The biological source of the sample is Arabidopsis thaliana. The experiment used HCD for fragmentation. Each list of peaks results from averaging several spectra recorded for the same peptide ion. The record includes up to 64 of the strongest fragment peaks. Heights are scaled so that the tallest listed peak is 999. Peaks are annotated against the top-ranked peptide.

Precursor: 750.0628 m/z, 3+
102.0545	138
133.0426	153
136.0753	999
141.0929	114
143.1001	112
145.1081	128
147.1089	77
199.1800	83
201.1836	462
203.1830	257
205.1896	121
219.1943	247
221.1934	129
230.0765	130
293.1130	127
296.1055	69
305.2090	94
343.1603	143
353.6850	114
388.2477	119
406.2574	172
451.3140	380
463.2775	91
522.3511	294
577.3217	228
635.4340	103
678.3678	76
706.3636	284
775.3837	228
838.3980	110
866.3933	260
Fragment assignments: 451.3140 y1 +K[iTRAQ8plex]; 522.3511 y2 +A; 635.4340 y3 +L; 406.2574 b1 +[iTRAQ8plex]-T; 463.2775 b2 +G; 577.3217 b3 +N; 706.3636 b4 +E; 866.3933 b5 +C[Carbamidomethyl]; 678.3678 a4; 838.3980 a5; 230.0765 internal-ND; 293.1130 internal-YE; 343.1603 internal-LND; 102.0545 imm. E; 133.0426 imm. C(cam); 136.0753 imm. Y; 305.2090 tag ion
Matches:
1) [iTRAQ8plex]-TGNEC[Carbamidomethyl]YELLNDLAK[iTRAQ8plex] - 99%
PTMs: an iTRAQ 8-plex tag on the N-terminus, carbamidomethylation on C5 and an iTRAQ 8-plex tag on K14; Theoretical neutral mass: 2247.1667 Da; Explained intensity: 63%; Protein match: GDSL esterase/lipase ESM1 (ESM1, Q9LJG3); Protein's organism: Arabidopsis thaliana; Stretches of unproven order: Y6-D11